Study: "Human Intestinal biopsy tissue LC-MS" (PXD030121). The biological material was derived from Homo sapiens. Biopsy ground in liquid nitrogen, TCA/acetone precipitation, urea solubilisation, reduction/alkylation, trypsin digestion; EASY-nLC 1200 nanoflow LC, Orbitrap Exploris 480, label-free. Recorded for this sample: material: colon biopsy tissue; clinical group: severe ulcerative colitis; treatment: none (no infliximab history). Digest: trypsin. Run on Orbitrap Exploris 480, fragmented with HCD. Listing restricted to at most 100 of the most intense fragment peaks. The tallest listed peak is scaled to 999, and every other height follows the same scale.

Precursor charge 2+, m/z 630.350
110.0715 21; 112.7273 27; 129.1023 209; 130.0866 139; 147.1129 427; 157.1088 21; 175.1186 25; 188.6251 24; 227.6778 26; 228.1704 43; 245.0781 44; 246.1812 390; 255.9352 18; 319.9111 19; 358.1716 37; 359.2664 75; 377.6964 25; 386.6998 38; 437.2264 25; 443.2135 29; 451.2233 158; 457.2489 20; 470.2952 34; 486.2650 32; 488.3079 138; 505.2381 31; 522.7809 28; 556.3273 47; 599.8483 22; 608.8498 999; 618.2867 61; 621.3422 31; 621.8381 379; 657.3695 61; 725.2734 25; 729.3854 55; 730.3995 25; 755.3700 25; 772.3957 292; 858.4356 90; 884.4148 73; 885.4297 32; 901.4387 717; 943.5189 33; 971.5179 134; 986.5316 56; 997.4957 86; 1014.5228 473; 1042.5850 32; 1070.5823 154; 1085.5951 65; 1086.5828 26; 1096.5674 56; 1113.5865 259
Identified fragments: y1 +K 147.1129; y2 +V 246.1812; y3 +I 359.2664; y4 +E 488.3079; b3 +RK[+43.0058]E 457.2489; b5 +VT 657.3695; b6 +D 772.3957; b6 2+ 386.6998; b7 +E 901.4387; b7 2+ 451.2233; b8 +I 1014.5228; b9 +V 1113.5865; y1-H2O 129.1023; y1-NH3 130.0866; y2-H2O 228.1704; y4-H2O 470.2952; y9-H2O 1085.5951; b6-NH3 755.3700; b6-H2O 2+ 377.6964; b7-NH3 884.4148; b8-NH3 997.4957; b9-NH3 1096.5674; a8 986.5316; precursor-H2O 2+ 621.3422; precursor-NH3 2+ 621.8381; int. DE 245.0781
Proposed sequence: RK[+43.0058]EVTDEIVK
Est. probability: 90%
Next best: none
Mods: carbamylation on K2
Chemical formula: C53H94N16O19
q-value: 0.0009
Protein match: Tryptophan--tRNA ligase, cytoplasmic (WARS1, P23381)
Species: Homo sapiens
Measured neutral mass: 1258.685 Da
Residues the ladder does not order: R1-E3, V4-T5